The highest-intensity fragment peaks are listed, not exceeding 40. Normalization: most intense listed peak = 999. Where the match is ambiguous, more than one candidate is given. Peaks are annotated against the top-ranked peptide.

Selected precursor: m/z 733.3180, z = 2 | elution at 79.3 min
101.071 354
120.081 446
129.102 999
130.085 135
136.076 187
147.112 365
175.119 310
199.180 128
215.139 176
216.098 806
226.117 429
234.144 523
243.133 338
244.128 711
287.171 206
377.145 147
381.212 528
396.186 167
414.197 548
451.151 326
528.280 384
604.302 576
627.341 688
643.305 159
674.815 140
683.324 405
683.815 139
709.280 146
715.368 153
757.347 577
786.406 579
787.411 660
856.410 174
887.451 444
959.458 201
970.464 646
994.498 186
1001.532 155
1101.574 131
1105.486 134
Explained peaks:
imm. F: 120.081
y1-18: 129.102
y1-17: 130.085
y1: 147.112
b2-18: 226.117
y2: 234.144
b2: 244.128
int NDF: 377.145
y3: 381.212
y4: 528.280
y5: 643.305
b6: 709.280
y6: 757.347
y7: 856.410
y8: 970.464
Peptide matches: {"KDC(triox)TNVNDFFSK": 0.85, "something else": 0.15}
PTMs: trioxidation on C3; Theoretical neutral mass: 1464.6191 Da; Error: +1.6 ppm; Share of listed intensity explained: 44%; Backbone bonds with an ion: 9 of 11; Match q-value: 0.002; Protein match: Serine/threonine-protein kinase RIO1 (Riok1, Q922Q2); Protein's organism: Mus musculus; Observed mass: 1464.621 Da

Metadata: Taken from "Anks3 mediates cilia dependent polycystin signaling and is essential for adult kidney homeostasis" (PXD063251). Sampled organism(s): Mus musculus. Digestion: trypsin. What were the spectra measured on? Q Exactive Plus.